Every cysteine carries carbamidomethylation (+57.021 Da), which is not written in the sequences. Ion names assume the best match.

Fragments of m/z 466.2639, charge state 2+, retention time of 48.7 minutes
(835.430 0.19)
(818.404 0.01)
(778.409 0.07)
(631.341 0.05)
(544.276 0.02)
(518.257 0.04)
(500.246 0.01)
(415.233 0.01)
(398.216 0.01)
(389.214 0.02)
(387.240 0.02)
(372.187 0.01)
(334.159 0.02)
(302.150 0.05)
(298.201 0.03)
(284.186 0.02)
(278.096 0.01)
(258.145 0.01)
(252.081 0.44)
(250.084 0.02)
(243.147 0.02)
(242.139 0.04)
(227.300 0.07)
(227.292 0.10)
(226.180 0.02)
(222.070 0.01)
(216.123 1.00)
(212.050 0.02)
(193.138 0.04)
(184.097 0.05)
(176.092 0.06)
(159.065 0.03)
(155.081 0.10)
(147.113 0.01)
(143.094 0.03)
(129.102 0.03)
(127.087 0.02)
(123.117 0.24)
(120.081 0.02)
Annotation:
- 147.11: y1
- 389.21: y3
- 518.26: y4
- 631.34: y5
- 129.10: y1-H2O
- 258.15: y2-NH3
- 372.19: y3-NH3
- 500.25: y4-H2O
Best candidate: KTALENQK (0.85)
Modifications: none | Molecular formula: C39H70N12O14 | Theoretical neutral mass: 930.5134 Da | Share of listed intensity explained: 6% | From protein: Syntaxin-4 (STX4, Q12846) | Residues: 260-267 | Protein's organism: Homo sapiens | Measured neutral mass: 930.513 Da | Order not shown by the fragments: K1-A3, N6-Q7

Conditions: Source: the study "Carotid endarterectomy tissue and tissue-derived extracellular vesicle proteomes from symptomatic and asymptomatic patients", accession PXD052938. Sampled organism(s): Homo sapiens. The protease used was trypsin. The measurements used Orbitrap Exploris 480 as the mass spectrometer and HCD for fragmentation.